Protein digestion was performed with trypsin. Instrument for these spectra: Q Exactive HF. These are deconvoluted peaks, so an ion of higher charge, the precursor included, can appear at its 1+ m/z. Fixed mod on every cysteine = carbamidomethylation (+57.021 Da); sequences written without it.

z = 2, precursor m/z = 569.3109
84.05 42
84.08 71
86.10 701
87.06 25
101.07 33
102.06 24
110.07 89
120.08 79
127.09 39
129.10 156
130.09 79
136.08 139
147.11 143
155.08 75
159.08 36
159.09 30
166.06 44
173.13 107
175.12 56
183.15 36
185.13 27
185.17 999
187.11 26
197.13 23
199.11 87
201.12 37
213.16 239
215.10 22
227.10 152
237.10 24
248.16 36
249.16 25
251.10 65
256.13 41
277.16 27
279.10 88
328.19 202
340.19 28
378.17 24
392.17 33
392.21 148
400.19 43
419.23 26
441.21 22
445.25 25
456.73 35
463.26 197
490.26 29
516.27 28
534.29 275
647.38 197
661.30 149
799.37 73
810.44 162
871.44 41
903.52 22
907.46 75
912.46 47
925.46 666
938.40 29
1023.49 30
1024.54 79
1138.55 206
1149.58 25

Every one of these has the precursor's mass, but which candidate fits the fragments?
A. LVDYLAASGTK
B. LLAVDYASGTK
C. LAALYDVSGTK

Which one? A, LVDYLAASGTK. How many b and y ions does each candidate match? 11 for A, 5 for B and 5 for C.

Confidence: 0.99
Assigned peaks: imm K-NH3 = 84.08 | imm L/I = 86.10 | y1-H2O = 129.10 | y1-NH3 = 130.09 | imm Y = 136.08 | y1 = 147.11 | int(AS) = 159.08 | int(LA) = 185.13 | a2 = 185.17 | int(VD-CO) = 187.11 | b2 = 213.16 | int(VD) = 215.10 | y2 = 248.16 | int(YL-CO) = 249.16 | int(DY-CO) = 251.10 | int(YL) = 277.16 | int(DY) = 279.10 | b3 = 328.19 | int(VDY) = 378.17 | y4 = 392.21 | int(YLAA) = 419.23 | y5-H2O = 445.25 | y5 = 463.26 | y6 = 534.29 | y7 = 647.38 | y8 = 810.44 | y9-H2O = 907.46 | y9 = 925.46 | y10 = 1024.54